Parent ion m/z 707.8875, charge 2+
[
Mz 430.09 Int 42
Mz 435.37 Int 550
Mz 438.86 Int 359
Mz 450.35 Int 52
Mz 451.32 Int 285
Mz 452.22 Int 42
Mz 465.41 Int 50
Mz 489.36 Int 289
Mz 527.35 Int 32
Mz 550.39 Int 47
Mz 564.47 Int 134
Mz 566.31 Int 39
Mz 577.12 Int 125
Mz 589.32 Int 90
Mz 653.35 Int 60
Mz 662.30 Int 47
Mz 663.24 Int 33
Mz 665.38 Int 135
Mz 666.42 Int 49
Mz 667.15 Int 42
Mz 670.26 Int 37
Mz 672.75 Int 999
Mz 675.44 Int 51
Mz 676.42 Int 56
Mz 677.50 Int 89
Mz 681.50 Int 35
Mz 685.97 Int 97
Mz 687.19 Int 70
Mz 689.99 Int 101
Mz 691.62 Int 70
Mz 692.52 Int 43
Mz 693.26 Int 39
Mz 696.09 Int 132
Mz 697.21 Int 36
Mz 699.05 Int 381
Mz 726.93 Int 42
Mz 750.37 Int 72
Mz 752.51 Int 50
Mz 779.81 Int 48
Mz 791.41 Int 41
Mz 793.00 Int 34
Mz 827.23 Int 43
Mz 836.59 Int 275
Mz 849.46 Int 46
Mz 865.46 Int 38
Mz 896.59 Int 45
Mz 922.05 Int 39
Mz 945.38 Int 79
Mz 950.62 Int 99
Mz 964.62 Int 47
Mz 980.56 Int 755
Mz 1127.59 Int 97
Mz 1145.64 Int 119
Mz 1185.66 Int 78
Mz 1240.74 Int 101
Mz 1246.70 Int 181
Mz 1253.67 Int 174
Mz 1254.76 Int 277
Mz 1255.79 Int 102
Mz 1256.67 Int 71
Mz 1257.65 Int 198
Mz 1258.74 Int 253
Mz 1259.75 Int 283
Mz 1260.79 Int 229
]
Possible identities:
#1 (tmtpro)-C(cam)TVSLDFIR - very high, 99%
Modifications: a TMTpro tag on the N-terminus and carbamidomethylation on C1; Formula: C56[13C]7H104N14[15N]2O18S; Calculated mass: 1413.7611 Da; Bond coverage: 8 of 8; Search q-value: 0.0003; Protein match: Origin recognition complex subunit 5 (ORC5, O43913); Observed mass: 1413.760 Da; Stretches of unproven order: none
Peak labels:
[
Mz 430.09 Int 42 (?)
Mz 435.37 Int 550 (y3)
Mz 438.86 Int 359 (?)
Mz 450.35 Int 52 (?)
Mz 451.32 Int 285 (?)
Mz 452.22 Int 42 (?)
Mz 465.41 Int 50 (b1)
Mz 489.36 Int 289 (?)
Mz 527.35 Int 32 (?)
Mz 550.39 Int 47 (y4)
Mz 564.47 Int 134 (?)
Mz 566.31 Int 39 (b2)
Mz 577.12 Int 125 (?)
Mz 589.32 Int 90 (?)
Mz 653.35 Int 60 (?)
Mz 662.30 Int 47 (?)
Mz 663.24 Int 33 (?)
Mz 665.38 Int 135 (b3)
Mz 666.42 Int 49 (b3 13C)
Mz 667.15 Int 42 (?)
Mz 670.26 Int 37 (?)
Mz 672.75 Int 999 (?)
Mz 675.44 Int 51 (?)
Mz 676.42 Int 56 (?)
Mz 677.50 Int 89 (?)
Mz 681.50 Int 35 (?)
Mz 685.97 Int 97 (?)
Mz 687.19 Int 70 (?)
Mz 689.99 Int 101 (?)
Mz 691.62 Int 70 (?)
Mz 692.52 Int 43 (?)
Mz 693.26 Int 39 (?)
Mz 696.09 Int 132 (?)
Mz 697.21 Int 36 (?)
Mz 699.05 Int 381 (precursor-H2O²⁺)
Mz 726.93 Int 42 (?)
Mz 750.37 Int 72 (?)
Mz 752.51 Int 50 (b4)
Mz 779.81 Int 48 (?)
Mz 791.41 Int 41 (?)
Mz 793.00 Int 34 (?)
Mz 827.23 Int 43 (?)
Mz 836.59 Int 275 (?)
Mz 849.46 Int 46 (y7)
Mz 865.46 Int 38 (b5)
Mz 896.59 Int 45 (?)
Mz 922.05 Int 39 (?)
Mz 945.38 Int 79 (?)
Mz 950.62 Int 99 (y8)
Mz 964.62 Int 47 (?)
Mz 980.56 Int 755 (b6)
Mz 1127.59 Int 97 (b7)
Mz 1145.64 Int 119 (?)
Mz 1185.66 Int 78 (?)
Mz 1240.74 Int 101 (b8)
Mz 1246.70 Int 181 (?)
Mz 1253.67 Int 174 (?)
Mz 1254.76 Int 277 (?)
Mz 1255.79 Int 102 (?)
Mz 1256.67 Int 71 (?)
Mz 1257.65 Int 198 (?)
Mz 1258.74 Int 253 (?)
Mz 1259.75 Int 283 (?)
Mz 1260.79 Int 229 (?)
]

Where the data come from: Sample origin: Homo sapiens. Peptides were produced with trypsin as the protease. Instrument: Orbitrap Fusion Lumos (fragmentation by CID). Low-resolution MS/MS; allow 0.5 m/z on fragment masses.